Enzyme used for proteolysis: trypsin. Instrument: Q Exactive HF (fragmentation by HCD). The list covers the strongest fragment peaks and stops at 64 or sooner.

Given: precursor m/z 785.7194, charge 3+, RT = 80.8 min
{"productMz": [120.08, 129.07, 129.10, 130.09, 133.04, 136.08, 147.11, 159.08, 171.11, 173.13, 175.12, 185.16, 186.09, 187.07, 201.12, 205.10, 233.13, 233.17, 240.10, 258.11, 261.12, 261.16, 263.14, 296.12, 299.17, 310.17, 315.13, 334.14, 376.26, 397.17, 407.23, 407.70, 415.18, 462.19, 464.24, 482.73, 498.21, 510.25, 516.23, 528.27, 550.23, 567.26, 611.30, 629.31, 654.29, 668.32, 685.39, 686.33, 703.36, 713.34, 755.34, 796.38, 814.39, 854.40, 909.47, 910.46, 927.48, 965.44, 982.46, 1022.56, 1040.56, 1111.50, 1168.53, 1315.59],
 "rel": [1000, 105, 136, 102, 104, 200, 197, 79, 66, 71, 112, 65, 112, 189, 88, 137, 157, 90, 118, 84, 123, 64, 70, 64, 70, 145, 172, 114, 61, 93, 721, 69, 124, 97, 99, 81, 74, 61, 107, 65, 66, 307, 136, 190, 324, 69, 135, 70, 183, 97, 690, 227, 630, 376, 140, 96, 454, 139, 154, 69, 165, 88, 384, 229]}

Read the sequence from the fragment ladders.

Precursor m/z 785.7194, charge 3+, neutral mass 2354.136 Da.

y-ion series, C-terminus onward, starting at 19.018 (water plus a proton):
y1 147.11: +128.09 = K
y2 310.17: +163.06 = Y
y3 407.23: +97.06 = P
y4 567.26: +160.03 = C(+57.02)
y5 654.29: +87.03 = S
y6 755.34: +101.05 = T
y7 854.40: +99.06 = V
y8 982.46: +128.06 = Q
y9 1111.50: +129.04 = E
y10 1168.53: +57.03 = G
y11 1315.59: +147.06 = F
From the end of the y ladder to the whole peptide (MH+): 1039.55 = a gap (residues unknown)

b ladder from the N-terminus, baseline proton = 1.007:
b? 415.18: +414.17 = a gap (residues unknown)
b? 516.23: +101.05 = T
b? 629.31: +113.08 = L/I
b? 686.33: +57.02 = G
b? 814.39: +128.06 = Q
b? 927.48: +113.09 = L/I
b? 1040.56: +113.08 = L/I

Sequence with mass gaps: (414.17 Da)TLGQLLFGEQVTSC[Carbamidomethyl]PYK. I and L are not distinguished.

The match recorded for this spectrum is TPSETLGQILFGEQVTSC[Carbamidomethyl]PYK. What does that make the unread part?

TPSE weighs 414.175, for the gap of 414.17.
The whole peptide comes to 2354.146 Da, against 2354.136 measured.

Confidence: very high
Explained peaks:
- y1, 147.11
- y2, 310.17
- y3, 407.23
- y4, 567.26
- y5, 654.29
- y6, 755.34
- y7, 854.40
- y8, 982.46
- y9, 1111.50
- y10, 1168.53
- y11, 1315.59
- b4, 415.18
- b5, 516.23
- b6, 629.31
- b7, 686.33
- b8, 814.39
- b9, 927.48
- b10, 1040.56
- y1-H2O, 129.10
- y1-NH3, 130.09
- y4-NH3, 550.23
- y8-NH3, 965.44
- y8-H2O^2+, 482.73
- b4-H2O, 397.17
- b5-H2O, 498.21
- b6-H2O, 611.30
- b7-H2O, 668.32
- b8-H2O, 796.38
- b9-H2O, 909.47
- a2, 171.11
- internal GE-CO, 159.08
- internal VT-CO, 173.13
- internal GQ, 186.09
- internal GE, 187.07
- internal VT, 201.12
- internal FG, 205.10
- internal PY-CO, 233.13
- internal LF-CO, 233.17
- internal EQ-H2O, 240.10
- internal EQ, 258.11
- internal PY, 261.12
- internal LF, 261.16
- internal LGQ, 299.17
- internal GEQ, 315.13
- internal FGE, 334.14
- internal FGEQ, 462.19
- internal PSETL, 528.27
- F immonium, 120.08
- C(cam) immonium, 133.04
- Y immonium, 136.08